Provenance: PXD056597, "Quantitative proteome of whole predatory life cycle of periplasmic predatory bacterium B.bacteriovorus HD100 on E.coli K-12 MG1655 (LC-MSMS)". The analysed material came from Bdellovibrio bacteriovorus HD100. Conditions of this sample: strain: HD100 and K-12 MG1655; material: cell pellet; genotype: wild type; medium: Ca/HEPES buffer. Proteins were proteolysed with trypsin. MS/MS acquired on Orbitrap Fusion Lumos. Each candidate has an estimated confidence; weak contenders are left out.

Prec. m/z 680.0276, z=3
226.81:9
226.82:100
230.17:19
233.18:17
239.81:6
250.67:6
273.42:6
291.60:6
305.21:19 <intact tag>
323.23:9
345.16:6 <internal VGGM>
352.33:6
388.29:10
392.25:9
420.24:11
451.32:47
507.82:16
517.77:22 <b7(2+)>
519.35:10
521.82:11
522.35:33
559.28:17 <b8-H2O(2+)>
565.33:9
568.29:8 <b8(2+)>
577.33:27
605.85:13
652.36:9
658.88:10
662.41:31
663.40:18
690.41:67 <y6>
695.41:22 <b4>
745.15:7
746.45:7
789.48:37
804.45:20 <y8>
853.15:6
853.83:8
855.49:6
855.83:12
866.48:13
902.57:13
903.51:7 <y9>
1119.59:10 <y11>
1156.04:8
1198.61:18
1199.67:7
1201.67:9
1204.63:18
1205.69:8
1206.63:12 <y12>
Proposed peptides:
1. [TMTpro]-YIGGHSDTVGGMVVVSR (prob. 90%)
Mods: a TMTpro tag on the N-terminus; Theoretical neutral mass: 2037.0638 Da; Explained intensity: 25%; Bonds covered: 7 of 16; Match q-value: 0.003; Taxon: Bdellovibrio bacteriovorus